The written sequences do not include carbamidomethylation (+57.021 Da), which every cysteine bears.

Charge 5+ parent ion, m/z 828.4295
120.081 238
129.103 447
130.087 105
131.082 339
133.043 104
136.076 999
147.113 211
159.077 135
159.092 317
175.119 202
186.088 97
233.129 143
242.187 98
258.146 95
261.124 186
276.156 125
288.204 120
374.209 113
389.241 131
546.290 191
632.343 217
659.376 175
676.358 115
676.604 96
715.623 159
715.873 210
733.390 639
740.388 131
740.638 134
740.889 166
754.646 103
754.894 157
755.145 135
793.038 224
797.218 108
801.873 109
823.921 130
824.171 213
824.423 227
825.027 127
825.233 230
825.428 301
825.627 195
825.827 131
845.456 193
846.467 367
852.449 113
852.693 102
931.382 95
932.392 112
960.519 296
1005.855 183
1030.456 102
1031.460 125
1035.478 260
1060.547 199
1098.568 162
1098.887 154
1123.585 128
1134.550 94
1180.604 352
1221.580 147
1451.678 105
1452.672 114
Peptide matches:
1. SAPYLKPKPPKPGCQAAHFAIGHYAGNVGYNITGWLEK: fairly high, 90%
Chemical formula: C192H285N51O50S
Theoretical neutral mass: 4137.1047 Da
Share of listed intensity explained: 57%
Measured neutral mass: 4137.111 Da
Stretches of unproven order: S1-A2, P3-V28, G34-W35
Fragment assignments:
immonium F 120.08
y1-18 129.10
y1-17 130.09
a2 131.08
immonium C(cam) 133.04
immonium Y 136.08
y1 147.11
b2 159.08
immonium W 159.09
internal-PY-28 233.13
internal-LK 242.19
y2-18 258.15
internal-PY 261.12
y2 276.16
internal-PYL 374.21
y3 389.24
y5 632.34
y6 733.39
prec-17^5 825.03
prec-17^5 M+1 825.23
prec-17^5 M+2 825.43
prec-17^5 M+3 825.63
y7 846.47
b16-17^2 852.45
y8 960.52
b29^3 1005.86
y9 1123.59
y10 1180.60
Probably mixed in: THQEFSSNVTECSQWIEELR/3 at m/z 827.38, with y1 175.12, y2 288.20, y4 546.29, y5 659.38, y6 845.46, b9 1030.46, y8 1060.55

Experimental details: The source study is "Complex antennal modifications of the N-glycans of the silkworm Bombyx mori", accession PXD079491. Sample species: Bombyx mori. Sample conditions: extract: HILIC glycopeptide enrichment, trypsin in-solution digest. Protease for the digest: trypsin. Fragmentation by HCD; spectra measured on Q Exactive HF.